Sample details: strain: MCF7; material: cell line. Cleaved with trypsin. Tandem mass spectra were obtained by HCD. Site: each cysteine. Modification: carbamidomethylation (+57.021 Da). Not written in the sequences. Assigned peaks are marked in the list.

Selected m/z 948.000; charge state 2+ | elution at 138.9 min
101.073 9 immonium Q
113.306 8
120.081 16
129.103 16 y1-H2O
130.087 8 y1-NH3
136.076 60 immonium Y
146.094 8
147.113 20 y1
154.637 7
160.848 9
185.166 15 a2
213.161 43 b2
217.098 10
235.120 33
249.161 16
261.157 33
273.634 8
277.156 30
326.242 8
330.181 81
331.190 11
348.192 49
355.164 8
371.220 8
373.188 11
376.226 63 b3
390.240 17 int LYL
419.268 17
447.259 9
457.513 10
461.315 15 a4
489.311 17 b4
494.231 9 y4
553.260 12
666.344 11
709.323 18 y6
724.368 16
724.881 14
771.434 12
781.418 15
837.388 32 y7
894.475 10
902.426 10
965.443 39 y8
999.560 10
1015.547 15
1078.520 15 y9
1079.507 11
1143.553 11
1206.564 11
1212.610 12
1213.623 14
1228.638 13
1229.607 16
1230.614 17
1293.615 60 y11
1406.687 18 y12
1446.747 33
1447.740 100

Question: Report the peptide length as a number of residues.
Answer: 16 residues.

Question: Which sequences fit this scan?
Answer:
1) VLYLLSQLQQSQM(+15.99)AEK, 99%